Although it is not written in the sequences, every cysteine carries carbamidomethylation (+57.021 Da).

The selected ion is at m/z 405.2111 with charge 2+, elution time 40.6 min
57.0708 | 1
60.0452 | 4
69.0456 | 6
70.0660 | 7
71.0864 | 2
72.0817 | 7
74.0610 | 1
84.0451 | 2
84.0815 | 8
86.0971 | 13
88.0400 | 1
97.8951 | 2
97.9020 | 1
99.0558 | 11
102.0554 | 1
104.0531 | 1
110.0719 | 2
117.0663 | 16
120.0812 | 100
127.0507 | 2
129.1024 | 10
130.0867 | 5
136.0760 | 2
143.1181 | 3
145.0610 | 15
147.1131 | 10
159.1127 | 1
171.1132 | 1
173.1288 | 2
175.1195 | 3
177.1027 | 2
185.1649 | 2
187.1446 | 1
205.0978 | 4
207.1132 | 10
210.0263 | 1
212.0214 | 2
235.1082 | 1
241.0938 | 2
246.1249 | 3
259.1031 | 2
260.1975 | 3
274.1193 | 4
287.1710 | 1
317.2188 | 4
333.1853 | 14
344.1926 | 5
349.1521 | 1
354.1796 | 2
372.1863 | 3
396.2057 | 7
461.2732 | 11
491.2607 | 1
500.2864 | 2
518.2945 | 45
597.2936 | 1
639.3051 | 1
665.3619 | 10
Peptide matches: {"GSFGGSGLK": "firm"}
Mods: none | Formula: C35H56N10O12 | Calculated monoisotopic mass: 808.4079 Da | Mass error: -0.3 ppm | Backbone bonds with an ion: 6 of 8 | Measured neutral mass: 808.408 Da
Ion assignments: 60.0452 (immonium S); 84.0815 (immonium K-NH3); 86.0971 (immonium L/I); 117.0663 (a2); 120.0812 (immonium F); 127.0507 (b2-H2O); 129.1024 (y1-H2O); 130.0867 (y1-NH3); 143.1181 (internal-GL-CO); 145.0610 (b2); 147.1131 (y1); 171.1132 (internal-GL); 177.1027 (internal-FG-CO); 205.0978 (internal-FG); 207.1132 (internal-SF-CO); 235.1082 (internal-SF); 259.1031 (internal-GGSG); 260.1975 (y2); 274.1193 (b3-H2O); 317.2188 (y3); 333.1853 (y7++); 349.1521 (b4); 396.2057 (parent-H2O++); 461.2732 (y5); 500.2864 (y6-H2O); 518.2945 (y6); 665.3619 (y7)

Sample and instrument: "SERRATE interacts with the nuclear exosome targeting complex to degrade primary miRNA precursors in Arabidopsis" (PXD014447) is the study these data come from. organism=Arabidopsis thaliana. enzyme=trypsin. Mass spectrometer used: Q Exactive.